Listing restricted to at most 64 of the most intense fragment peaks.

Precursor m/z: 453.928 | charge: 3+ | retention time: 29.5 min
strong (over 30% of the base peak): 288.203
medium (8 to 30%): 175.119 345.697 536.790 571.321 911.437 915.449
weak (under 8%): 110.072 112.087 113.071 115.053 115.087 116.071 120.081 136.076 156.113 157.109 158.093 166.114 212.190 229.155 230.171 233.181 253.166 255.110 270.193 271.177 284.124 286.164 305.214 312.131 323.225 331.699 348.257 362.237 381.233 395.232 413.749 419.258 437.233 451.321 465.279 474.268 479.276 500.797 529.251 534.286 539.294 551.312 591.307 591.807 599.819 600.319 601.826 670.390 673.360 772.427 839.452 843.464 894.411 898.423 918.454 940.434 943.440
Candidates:
  [TMTpro]-GGDRVPADLR	0.80
  [TMTpro]-GGDRVPADIR	0.20
Annotated peaks under the best match:
imm(R-17)	112.087
y1-18	157.109
y1-17	158.093
y1	175.119
y2-18	270.193
y2-17	271.177
PAD internal	284.124
y5^2+	286.164
y2	288.203
intact tag	305.214
b4^2+	345.697
b1	362.237
b5^2+	395.232
y7^2+	413.749
b2	419.258
y4	474.268
b7^2+	479.276
b3	534.286
b8^2+	536.790
y5	571.321
y6	670.390
b4-17	673.360
b5-17	772.427

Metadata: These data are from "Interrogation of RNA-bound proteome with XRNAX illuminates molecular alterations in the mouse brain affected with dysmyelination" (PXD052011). The sample derives from Mus musculus. Conditions of this sample: material: whole brain. The proteins underwent trypsin digestion. Instrument: Q Exactive HF-X, HCD.